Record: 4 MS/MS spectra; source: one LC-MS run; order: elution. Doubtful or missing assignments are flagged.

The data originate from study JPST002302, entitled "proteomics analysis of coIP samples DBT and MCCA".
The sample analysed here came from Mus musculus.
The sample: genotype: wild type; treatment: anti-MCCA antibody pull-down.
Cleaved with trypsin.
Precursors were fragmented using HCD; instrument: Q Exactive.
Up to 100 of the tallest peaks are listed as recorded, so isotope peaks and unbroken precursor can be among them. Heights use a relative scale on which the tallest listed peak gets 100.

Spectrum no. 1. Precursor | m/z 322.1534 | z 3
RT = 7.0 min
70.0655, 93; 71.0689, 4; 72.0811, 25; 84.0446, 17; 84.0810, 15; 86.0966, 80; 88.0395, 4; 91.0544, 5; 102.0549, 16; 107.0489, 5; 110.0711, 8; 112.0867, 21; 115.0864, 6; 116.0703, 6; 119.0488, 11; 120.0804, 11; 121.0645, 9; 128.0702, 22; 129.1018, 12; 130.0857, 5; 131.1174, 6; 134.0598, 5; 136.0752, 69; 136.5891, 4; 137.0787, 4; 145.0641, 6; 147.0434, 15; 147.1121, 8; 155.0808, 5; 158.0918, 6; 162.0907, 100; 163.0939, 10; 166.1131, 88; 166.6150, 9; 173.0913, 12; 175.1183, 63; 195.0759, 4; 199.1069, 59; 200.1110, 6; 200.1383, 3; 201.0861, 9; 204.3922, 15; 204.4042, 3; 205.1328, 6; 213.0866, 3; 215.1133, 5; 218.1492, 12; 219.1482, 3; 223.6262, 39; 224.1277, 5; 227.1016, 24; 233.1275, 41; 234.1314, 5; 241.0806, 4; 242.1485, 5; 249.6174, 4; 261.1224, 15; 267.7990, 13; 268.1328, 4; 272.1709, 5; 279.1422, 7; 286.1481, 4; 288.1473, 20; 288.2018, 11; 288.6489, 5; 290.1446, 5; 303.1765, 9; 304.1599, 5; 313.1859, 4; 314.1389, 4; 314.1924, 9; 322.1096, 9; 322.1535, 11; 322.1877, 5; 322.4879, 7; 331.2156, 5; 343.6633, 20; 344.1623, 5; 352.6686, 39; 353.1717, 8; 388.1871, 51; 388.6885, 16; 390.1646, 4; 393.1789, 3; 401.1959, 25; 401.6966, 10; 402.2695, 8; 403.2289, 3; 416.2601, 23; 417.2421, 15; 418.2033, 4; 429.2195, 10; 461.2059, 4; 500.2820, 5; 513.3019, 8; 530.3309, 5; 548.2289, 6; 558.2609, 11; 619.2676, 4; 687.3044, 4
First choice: (+26.02)-YAEEDRR - high
Calculated mass: 963.4410 Da
Precursor neutral mass: 963.438 Da
Peak labels: y(1) (175.1183); y(2) (331.2156); y(2)²⁺ (166.1131); y(3)²⁺ (223.6262); y(4)²⁺ (288.1473); y(5)²⁺ (352.6686); y(6)²⁺ (388.1871); b(2) (261.1224); b(3) (390.1646); y(1)-NH3 (158.0918); y(2)-NH3 (314.1924); y(3)-NH3 (429.2195); y(3)-NH3²⁺ (215.1133); y(4)-NH3 (558.2609); y(4)-H2O²⁺ (279.1422); y(5)-NH3 (687.3044); y(5)-H2O²⁺ (343.6633); a(1) (162.0907); a(2) (233.1275); p³⁺ (322.1535); internal AE-CO (173.0913); internal AE (201.0861); imm. E-H2O (84.0446); imm. D (88.0395); imm. E (102.0549); imm. R-NH3 (112.0867); imm. Y (136.0752); imm. Y 13C (137.0787); a(1) 13C (163.0939); y(2)²⁺ 13C (166.6150); y(3)²⁺ 13C (224.1277); a(2) 13C (234.1314); y(4)²⁺ 13C (288.6489); p³⁺ 13C (322.4879); y(5)-H2O²⁺ 13C (344.1623); y(5)²⁺ 13C (353.1717); y(6)²⁺ 13C (388.6885)

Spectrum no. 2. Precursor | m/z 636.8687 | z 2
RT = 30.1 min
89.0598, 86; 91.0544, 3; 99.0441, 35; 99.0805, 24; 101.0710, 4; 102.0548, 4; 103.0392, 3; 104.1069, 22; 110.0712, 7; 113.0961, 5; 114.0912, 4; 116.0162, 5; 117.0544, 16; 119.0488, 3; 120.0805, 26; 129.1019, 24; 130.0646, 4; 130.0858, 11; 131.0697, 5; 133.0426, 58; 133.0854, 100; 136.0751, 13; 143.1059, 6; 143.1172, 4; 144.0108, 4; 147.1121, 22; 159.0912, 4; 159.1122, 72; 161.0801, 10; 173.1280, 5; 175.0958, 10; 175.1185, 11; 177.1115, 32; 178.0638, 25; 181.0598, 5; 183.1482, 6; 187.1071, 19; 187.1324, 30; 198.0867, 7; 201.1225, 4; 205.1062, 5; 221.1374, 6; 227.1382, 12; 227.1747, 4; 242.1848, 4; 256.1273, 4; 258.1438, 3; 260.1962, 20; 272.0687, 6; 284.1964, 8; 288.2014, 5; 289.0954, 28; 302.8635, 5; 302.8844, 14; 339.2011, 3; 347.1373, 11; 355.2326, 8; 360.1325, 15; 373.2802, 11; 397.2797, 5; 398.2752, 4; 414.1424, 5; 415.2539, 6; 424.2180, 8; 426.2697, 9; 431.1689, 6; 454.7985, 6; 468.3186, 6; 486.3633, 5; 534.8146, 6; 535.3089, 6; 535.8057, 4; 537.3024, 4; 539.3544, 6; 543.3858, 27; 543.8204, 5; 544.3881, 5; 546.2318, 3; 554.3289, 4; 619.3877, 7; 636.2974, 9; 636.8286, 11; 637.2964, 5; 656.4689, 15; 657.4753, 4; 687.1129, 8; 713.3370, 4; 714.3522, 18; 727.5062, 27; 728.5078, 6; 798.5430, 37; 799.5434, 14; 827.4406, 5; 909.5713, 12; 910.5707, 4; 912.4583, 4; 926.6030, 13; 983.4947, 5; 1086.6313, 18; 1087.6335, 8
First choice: SVC(+57.02)QAALGLILK - very high
Formula: C56H101N15O16S
Calculated mass: 1271.7271 Da
Precursor neutral mass: 1271.723 Da
Peak labels: y(1) (147.1121); y(2) (260.1962); y(3) (373.2802); y(4) (486.3633); y(5) (543.3858); y(6) (656.4689); y(7) (727.5062); y(8) (798.5430); y(9) (926.6030); y(10) (1086.6313); y(10)²⁺ (543.8204); b(2) (187.1071); b(3) (347.1373); b(5) (546.2318); y(1)-H2O (129.1019); y(1)-NH3 (130.0858); y(2)-H2O (242.1848); y(9)-NH3 (909.5713); y(10)-NH3²⁺ (535.3089); a(2) (159.1122); internal LGL (284.1964); internal ALGL (355.2326); internal C(+57.02)QA (360.1325); internal LGLI (397.2797); internal C(+57.02)QAA (431.1689); imm. Q (101.0710); imm. C(cam) (133.0426); y(10)-NH3²⁺ 13C (535.8057); y(5) 13C (544.3881); y(6) 13C (657.4753); y(7) 13C (728.5078); y(8) 13C (799.5434); y(9)-NH3 13C (910.5707); y(10) 13C (1087.6335)

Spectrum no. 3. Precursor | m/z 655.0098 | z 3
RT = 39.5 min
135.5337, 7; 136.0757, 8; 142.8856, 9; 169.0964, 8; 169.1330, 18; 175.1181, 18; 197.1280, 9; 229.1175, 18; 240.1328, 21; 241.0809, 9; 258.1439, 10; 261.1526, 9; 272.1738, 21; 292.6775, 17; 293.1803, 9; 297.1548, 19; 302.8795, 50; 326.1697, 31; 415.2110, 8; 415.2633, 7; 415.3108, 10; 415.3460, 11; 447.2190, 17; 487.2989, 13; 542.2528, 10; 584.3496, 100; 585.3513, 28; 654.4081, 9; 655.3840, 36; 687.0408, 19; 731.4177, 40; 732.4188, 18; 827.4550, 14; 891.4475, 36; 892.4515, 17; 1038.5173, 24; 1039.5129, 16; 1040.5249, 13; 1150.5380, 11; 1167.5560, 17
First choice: ASVLDLPVEFC(+57.02)FPAQLR as its M+1 isotope - very high
Formula: C90H140N22O25S
Calculated mass: 1961.0081 Da
Precursor neutral mass: 1962.008 Da (M+1 peak)
Peak labels: y(1) (175.1181); y(4) (487.2989); y(5) (584.3496); y(5)²⁺ (292.6775); y(6) (731.4177); y(7) (891.4475); y(8) (1038.5173); y(9) (1167.5560); b(3) (258.1439); y(9)-NH3 (1150.5380); b(3)-H2O (240.1328); internal PA (169.0964); internal PV-CO (169.1330); internal PV (197.1280); internal LD (229.1175); internal PAQ (297.1548); internal DLP (326.1697); y(5)²⁺ 13C (293.1803); y(5) 13C (585.3513); y(6) 13C (732.4188); y(7) 13C (892.4515); y(8) 13C (1039.5129); y(8) 13C2 (1040.5249)

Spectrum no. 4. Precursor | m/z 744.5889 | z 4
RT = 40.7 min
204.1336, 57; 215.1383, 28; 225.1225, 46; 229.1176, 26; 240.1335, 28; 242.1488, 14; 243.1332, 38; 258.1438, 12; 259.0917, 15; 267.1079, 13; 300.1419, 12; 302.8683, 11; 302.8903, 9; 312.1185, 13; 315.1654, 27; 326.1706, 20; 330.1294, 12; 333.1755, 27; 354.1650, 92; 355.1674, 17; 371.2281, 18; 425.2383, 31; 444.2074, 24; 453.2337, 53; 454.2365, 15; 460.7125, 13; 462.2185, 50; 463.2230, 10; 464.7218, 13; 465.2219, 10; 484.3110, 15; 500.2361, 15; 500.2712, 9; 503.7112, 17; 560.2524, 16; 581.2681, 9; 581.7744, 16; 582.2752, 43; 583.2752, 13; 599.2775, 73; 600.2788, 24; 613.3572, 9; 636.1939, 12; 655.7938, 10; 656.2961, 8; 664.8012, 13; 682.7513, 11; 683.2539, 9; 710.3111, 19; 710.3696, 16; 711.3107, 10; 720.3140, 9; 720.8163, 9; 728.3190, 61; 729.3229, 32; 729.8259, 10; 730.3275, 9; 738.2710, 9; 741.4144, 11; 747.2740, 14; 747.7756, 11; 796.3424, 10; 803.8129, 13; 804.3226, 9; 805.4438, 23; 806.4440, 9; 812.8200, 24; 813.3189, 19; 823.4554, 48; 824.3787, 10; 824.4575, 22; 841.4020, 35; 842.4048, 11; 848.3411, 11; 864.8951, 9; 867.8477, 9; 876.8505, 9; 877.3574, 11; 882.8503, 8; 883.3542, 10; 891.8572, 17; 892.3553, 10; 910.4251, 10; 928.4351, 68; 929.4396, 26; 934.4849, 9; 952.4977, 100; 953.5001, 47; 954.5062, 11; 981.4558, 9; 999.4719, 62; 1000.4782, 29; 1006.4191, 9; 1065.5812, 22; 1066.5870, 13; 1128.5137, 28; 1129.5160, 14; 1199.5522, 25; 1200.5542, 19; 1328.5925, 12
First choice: QVEQEKC(+47.98)ELQAALEEAEASLEHEEGK - low; QVEQEKC(+47.98)EIQAALEEAEASLEHEEGK - low
These differ only by I and L, which have the same mass.
Precursor neutral mass: 2974.326 Da
Peak labels under the best match: y(2) (204.1336); y(3) (333.1755); y(4) (462.2185); y(5) (599.2775); y(5)²⁺ (300.1419); y(6) (728.3190); y(7) (841.4020); y(8) (928.4351); y(8)²⁺ (464.7218); y(9) (999.4719); y(9)²⁺ (500.2361); y(10) (1128.5137); y(11) (1199.5522); y(12) (1328.5925); y(12)²⁺ (664.8012); b(14)²⁺ (824.3787); y(3)-H2O (315.1654); y(4)-H2O (444.2074); y(5)-H2O (581.2681); y(6)-H2O (710.3111); y(8)-H2O (910.4251); y(9)-H2O (981.4558); y(12)-H2O²⁺ (655.7938); y(13)-H2O²⁺ (720.3140); internal EEA-H2O (312.1185); internal EEA (330.1294); y(4) 13C (463.2230); y(8)²⁺ 13C (465.2219); y(5) 13C (600.2788); y(12)-H2O²⁺ 13C (656.2961); y(6)-H2O 13C (711.3107); y(13)-H2O²⁺ 13C (720.8163); y(6) 13C (729.3229); y(6) 13C2 (730.3275); y(7) 13C (842.4048); y(8) 13C (929.4396); y(9) 13C (1000.4782); y(10) 13C (1129.5160); y(11) 13C (1200.5542)